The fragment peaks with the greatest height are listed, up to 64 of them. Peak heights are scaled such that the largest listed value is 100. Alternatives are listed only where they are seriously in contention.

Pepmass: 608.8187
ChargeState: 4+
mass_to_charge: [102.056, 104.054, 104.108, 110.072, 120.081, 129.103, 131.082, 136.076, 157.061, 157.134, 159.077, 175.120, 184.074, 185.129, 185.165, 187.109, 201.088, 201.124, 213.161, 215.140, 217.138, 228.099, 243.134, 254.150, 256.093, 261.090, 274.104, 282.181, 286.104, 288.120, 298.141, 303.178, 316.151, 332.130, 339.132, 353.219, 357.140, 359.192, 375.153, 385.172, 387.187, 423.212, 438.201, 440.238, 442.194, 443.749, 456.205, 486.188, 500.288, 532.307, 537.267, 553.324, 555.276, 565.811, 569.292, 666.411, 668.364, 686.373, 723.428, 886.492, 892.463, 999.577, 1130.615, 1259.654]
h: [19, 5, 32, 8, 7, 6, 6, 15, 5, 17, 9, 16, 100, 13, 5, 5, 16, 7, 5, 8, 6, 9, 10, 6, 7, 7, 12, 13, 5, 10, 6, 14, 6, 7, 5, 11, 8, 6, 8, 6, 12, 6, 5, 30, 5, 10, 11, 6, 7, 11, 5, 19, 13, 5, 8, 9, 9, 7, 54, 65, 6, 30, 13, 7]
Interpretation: IASDLSVIESSAEMLYGLIHQR (prob. 0.99)
Elemental formula: C106H174N28O35S
Bonds covered: 13 of 21
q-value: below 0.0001
Protein's organism: Neurospora crassa
Measured neutral mass: 2431.246 Da
Peak labels:
  175.120 y1
  303.178 y2
  440.238 y3
  553.324 y4
  666.411 y5
  723.428 y6
  886.492 y7
  443.749 y7++
  999.577 y8
  500.288 y8++
  1130.615 y9
  565.811 y9++
  1259.654 y10
  185.129 b2
  387.187 b4
  686.373 b7
  423.212 y3-NH3
  254.150 b3-H2O
  569.292 b6-H2O
  668.364 b7-H2O
  157.134 a2
  359.192 a4
  131.082 internal-AS-CO
  159.077 internal-AS
  185.165 internal-VI-CO
  187.109 internal-SV
  201.088 internal-AE
  201.124 internal-LS
  213.161 internal-VI
  215.140 internal-IE-CO
  243.134 internal-IE
  256.093 internal-ASD-H2O
  261.090 internal-EM
  274.104 internal-ASD
  288.120 internal-SAE
  298.141 internal-SDL-H2O
  316.151 internal-SDL
  332.130 internal-AEM
  375.153 internal-ESSA
  102.056 imm. E
  104.054 imm. M
  110.072 imm. H
  136.076 imm. Y

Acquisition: The sample was obtained from Neurospora crassa. Conditions of this sample: strain: FGSC 2489; genotype: wild type; medium: Vogel's salts, pre-grown on 2% sucrose; treatment: cellobiose; dose: 0.5%; time: 2 minute. Enzyme: trypsin. Mass spectrometer: Q Exactive.